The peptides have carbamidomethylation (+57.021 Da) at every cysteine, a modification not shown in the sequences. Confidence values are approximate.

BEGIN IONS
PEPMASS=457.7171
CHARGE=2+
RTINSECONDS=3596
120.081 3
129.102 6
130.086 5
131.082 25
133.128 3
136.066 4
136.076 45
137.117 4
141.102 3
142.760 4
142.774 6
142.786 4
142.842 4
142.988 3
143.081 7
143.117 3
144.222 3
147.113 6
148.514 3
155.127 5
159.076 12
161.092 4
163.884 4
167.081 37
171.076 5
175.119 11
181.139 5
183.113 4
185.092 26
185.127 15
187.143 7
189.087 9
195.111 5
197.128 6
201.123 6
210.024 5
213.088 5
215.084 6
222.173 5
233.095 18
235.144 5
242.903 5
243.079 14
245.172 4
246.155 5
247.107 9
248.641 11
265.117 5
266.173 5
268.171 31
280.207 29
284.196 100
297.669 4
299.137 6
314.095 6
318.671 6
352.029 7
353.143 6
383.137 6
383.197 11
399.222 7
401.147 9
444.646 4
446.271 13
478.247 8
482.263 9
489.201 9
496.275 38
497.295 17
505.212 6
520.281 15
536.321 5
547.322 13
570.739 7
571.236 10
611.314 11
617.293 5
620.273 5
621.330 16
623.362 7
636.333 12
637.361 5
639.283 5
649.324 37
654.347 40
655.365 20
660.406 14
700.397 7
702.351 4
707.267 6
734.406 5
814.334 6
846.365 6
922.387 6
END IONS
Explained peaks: y1 = 185.127, a2 = 233.095, b2-H2O = 243.079, y4(2+) = 248.641, y2 = 284.196, y6-H2O(2+) = 318.671, y3 = 399.222, b4-H2O = 401.147, y4 = 496.275, y6-H2O = 636.333, y6 = 654.347
First choice: EMGTPDVR(+10)
Certainty: 99%
Also possible: none close
PTMs: a heavy SILAC label on R8 | Formula: C30[13C]6H61N7[15N]4O14S | Calculated monoisotopic mass: 913.4203 Da | Intensity explained: 27% | Bond coverage: 5 of 7 | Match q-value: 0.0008 | Protein: Large ribosomal subunit protein eL31 (RPL31, P62899) | Taxon: Homo sapiens | Residues the ladder does not order: E1-M2, G3-T4

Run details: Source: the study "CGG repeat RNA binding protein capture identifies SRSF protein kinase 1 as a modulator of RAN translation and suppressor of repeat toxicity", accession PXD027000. In terms of species, the sample is from Homo sapiens. Experimental condition: strain: HEK293T; material: cells; extract: FLAG pull-down of PP7-tagged RNA. The proteins underwent trypsin digestion. The measurements used Orbitrap Fusion as the mass spectrometer and HCD for fragmentation.